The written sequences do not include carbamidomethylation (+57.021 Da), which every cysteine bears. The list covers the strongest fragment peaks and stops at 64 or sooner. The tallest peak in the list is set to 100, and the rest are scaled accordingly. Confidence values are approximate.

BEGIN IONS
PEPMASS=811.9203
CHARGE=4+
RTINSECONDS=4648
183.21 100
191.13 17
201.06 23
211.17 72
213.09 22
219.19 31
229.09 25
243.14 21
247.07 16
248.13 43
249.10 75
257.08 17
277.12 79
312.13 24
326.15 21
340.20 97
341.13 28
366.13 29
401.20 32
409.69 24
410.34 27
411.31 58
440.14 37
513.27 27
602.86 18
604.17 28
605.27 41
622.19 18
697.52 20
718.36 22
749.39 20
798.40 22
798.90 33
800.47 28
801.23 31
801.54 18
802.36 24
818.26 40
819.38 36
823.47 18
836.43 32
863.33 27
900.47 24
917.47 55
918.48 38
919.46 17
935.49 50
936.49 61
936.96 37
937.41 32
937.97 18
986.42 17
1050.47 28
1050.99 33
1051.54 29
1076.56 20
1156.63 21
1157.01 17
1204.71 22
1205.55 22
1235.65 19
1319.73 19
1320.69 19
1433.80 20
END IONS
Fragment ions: y15(2+) at 936.49, y3 at 411.31, b8-H2O at 917.47, b8 at 935.49, y2 at 248.13, b8-H2O+i at 918.48, y17(2+) at 1050.99, y13(2+) at 798.90, b7 at 836.43, b5-H2O at 604.17, y7 or y14(2+) at 863.33, a2 at 229.09, b5(2+) at 312.13, b6-NH3 at 718.36, y10 at 1204.71, y20(2+) at 1205.55, y6 at 749.39, y9 at 1076.56, y11+i at 1320.69, y11 at 1319.73, b5 at 622.19, y10(2+) at 602.86, y16(2+) at 986.42, b2 at 257.08
What it could be:
1. QQLHDITVPLEVFEYIDQGRNPQLYTK (firm, 99%)
Modifications: none
Elemental formula: C147H226N38O45
Theoretical neutral mass: 3243.6564 Da
Matched intensity: 35%
Backbone bonds with an ion: 14 of 26
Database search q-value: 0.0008
Protein: Mediator of RNA polymerase II transcription subunit 10 (MED10, Q9BTT4)
Position in protein: 56-82
Neutral mass: 3243.652 Da
Order not shown by the fragments: L3-D5, I6-T7, P9-L10, F13-E14, Y15-I16, G19-N21, P22-L24, T26-K27

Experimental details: Source species: Homo sapiens. Conditions of this sample: strain: U2OS; material: cell lysate immunoprecipitate; treatment: neocarzinostatin; time: 30 min; antibody: S2P-RNAPII; extract: immunoprecipitation, on-bead digestion. Cleaved with trypsin. Spectra were acquired by HCD fragmentation; the instrument was Orbitrap Fusion Lumos. Fragment tolerance: 0.5 m/z.